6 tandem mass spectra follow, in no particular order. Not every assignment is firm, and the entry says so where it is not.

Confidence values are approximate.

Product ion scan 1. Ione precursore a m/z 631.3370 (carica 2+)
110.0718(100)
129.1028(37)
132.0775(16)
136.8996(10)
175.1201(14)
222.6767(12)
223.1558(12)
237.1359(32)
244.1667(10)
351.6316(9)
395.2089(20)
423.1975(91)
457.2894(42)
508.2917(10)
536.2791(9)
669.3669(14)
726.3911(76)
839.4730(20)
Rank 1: ADVHIGPDGRPK (0.90)
Modifications: none
Chemical formula: C54H88N18O17
Explained intensity: 81%
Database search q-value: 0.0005
Neutral mass: 1260.659 Da
Order not shown by the fragments: A1-H4, P7-D8, G9-R10, P11-K12
Fragment assignments: 244.1667 y2 | 457.2894 y4 | 669.3669 y6 | 726.3911 y7 | 839.4730 y8 | 423.1975 b4 | 536.2791 b5 | 129.1028 y1-H2O | 237.1359 VH internal | 110.0718 immonium H

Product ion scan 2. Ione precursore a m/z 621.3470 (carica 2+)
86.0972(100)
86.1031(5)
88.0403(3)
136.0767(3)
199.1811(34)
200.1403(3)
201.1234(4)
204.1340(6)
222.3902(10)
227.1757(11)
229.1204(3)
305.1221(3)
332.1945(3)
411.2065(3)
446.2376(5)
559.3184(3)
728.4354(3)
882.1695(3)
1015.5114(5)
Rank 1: ILDNNLLNQGK (0.99)
Modifications: none
Chemical formula: C53H92N16O18
Explained intensity: 85%
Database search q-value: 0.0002
Neutral mass: 1240.679 Da
Order not shown by the fragments: D3-L6, G10-K11
Fragment assignments: 204.1340 y2 | 332.1945 y3 | 446.2376 y4 | 559.3184 y5 | 1015.5114 y9 | 227.1757 b2 | 199.1811 a2 | 201.1234 LD-CO internal | 229.1204 LD internal | 86.0972 immonium L/I | 88.0403 immonium D

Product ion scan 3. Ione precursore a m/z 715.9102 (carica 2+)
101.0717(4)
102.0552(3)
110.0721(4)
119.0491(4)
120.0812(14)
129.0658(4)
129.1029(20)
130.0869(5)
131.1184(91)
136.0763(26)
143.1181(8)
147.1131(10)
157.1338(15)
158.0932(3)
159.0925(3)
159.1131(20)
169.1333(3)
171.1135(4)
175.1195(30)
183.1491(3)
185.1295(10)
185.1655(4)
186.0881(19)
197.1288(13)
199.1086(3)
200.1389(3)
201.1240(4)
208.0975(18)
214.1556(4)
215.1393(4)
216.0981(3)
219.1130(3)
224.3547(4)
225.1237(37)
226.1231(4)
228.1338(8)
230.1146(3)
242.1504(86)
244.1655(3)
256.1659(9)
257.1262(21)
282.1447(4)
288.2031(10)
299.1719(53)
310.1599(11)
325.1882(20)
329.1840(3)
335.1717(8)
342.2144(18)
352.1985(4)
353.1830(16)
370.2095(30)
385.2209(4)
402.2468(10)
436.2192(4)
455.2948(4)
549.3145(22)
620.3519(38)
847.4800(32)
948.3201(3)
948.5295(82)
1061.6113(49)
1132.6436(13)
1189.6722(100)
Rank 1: LQGAITNLAFNIR (0.99)
Modifications: none
Chemical formula: C64H107N19O18
Explained intensity: 71%
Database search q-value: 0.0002
Neutral mass: 1429.806 Da
Order not shown by the fragments: L1-Q2, N7-L8
Fragment assignments: 175.1195 y1 | 288.2031 y2 | 402.2468 y3 | 549.3145 y4 | 620.3519 y5 | 847.4800 y7 | 948.5295 y8 | 1061.6113 y9 | 1132.6436 y10 | 1189.6722 y11 | 242.1504 b2 | 299.1719 b3 | 370.2095 b4 | 158.0932 y1-NH3 | 385.2209 y3-NH3 | 225.1237 b2-NH3 | 282.1447 b3-NH3 | 352.1985 b4-H2O | 353.1830 b4-NH3 | 214.1556 a2 | 342.2144 a4 | 129.0658 GA internal | 157.1338 AI-CO internal | 185.1295 AI internal | 186.0881 QG internal | 197.1288 IT-H2O internal | 200.1389 NL-CO internal | 215.1393 IT internal | 216.0981 TN internal | 219.1130 AF internal | 228.1338 NL internal | 257.1262 QGA internal | 329.1840 ITN internal | 101.0717 immonium Q | 120.0812 immonium F

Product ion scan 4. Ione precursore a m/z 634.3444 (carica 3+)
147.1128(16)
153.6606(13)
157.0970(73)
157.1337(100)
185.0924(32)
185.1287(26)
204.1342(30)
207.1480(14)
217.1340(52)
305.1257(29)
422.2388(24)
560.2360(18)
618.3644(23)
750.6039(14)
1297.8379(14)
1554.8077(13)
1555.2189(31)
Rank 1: ALPSPFAEDLKNPVFAGK (0.90)
Modifications: none
Chemical formula: C89H137N21O25
Explained intensity: 65%
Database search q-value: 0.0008
Neutral mass: 1900.011 Da
Order not shown by the fragments: A1-L2, P3-N12, P13-V14, F15-A16
Fragment assignments: 147.1128 y1 | 204.1342 y2 | 422.2388 y4 | 618.3644 y6 | 185.1287 b2 | 157.1337 a2 | 157.0970 PS-CO internal | 185.0924 PS internal | 560.2360 PFAED internal

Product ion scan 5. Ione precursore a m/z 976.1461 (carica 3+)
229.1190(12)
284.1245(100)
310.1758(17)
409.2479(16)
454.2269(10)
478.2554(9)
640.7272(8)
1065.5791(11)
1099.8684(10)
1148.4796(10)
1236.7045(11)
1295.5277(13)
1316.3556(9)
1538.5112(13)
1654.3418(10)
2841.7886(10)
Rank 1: DPQTGEEVEYFPADLGILDSLEVVYK (0.60); or other (0.40)
Neutral mass: 2925.416 Da
Fragment assignments: 310.1758 y2 | 409.2479 y3 | 1065.5791 y9 | 1148.4796 b10 | 1295.5277 b11 | 284.1245 PAD internal | 454.2269 PADLG internal

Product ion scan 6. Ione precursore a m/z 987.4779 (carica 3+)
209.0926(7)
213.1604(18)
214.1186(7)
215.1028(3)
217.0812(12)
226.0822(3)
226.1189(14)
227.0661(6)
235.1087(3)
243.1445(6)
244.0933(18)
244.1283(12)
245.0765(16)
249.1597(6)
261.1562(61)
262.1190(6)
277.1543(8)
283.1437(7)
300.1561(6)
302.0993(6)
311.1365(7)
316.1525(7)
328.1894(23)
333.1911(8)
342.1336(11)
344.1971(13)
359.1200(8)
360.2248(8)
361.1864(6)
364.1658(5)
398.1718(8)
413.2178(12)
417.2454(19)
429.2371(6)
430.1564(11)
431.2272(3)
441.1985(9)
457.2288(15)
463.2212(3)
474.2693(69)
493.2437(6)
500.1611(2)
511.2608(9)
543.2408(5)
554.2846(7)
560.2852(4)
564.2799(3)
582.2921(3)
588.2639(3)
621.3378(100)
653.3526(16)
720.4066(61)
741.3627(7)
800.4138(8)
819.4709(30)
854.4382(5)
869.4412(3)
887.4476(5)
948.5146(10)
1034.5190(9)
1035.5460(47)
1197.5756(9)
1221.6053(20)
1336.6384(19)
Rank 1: LVDEPVFSFYLADQDGESEVVFGGVNK (0.99)
Modifications: none
Chemical formula: C135H198N30O45
Explained intensity: 89%
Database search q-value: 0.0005
Neutral mass: 2959.412 Da
Order not shown by the fragments: L1-V2, L11-Q14, G16-E17, N26-K27
Fragment assignments: 261.1562 y2 | 360.2248 y3 | 417.2454 y4 | 474.2693 y5 | 621.3378 y6 | 720.4066 y7 | 819.4709 y8 | 948.5146 y9 | 1035.5460 y10 | 1221.6053 y12 | 1336.6384 y13 | 213.1604 b2 | 328.1894 b3 | 457.2288 b4 | 554.2846 b5 | 653.3526 b6 | 800.4138 b7 | 887.4476 b8 | 1034.5190 b9 | 1197.5756 b10 | 243.1445 y2-H2O | 244.1283 y2-NH3 | 869.4412 b8-H2O | 429.2371 a4 | 214.1186 VN internal | 215.1028 VD internal | 217.0812 ES internal | 227.0661 DE-H2O internal | 235.1087 FS internal | 244.0933 DQ internal | 245.0765 DE internal | 249.1597 YL-CO internal | 262.1190 FGG internal | 277.1543 YL internal | 283.1437 FY-CO internal | 300.1561 LAD internal | 302.0993 DGE internal | 311.1365 FY internal | 316.1525 SEV internal | 344.1971 PVF internal | 359.1200 DQD internal | 361.1864 VFGG internal | 398.1718 SFY internal | 430.1564 ADQD internal | 431.2272 PVFS internal | 441.1985 VDEP internal | 463.2212 YLAD internal | 741.3627 PVFSFY internal

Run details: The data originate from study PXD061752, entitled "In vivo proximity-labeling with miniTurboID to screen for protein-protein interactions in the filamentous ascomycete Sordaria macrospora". Derived from Sordaria macrospora. Proteins were digested with trypsin. MS instrument: Q Exactive HF. These are deconvoluted peaks, so an ion of higher charge, the precursor included, can appear at its 1+ m/z.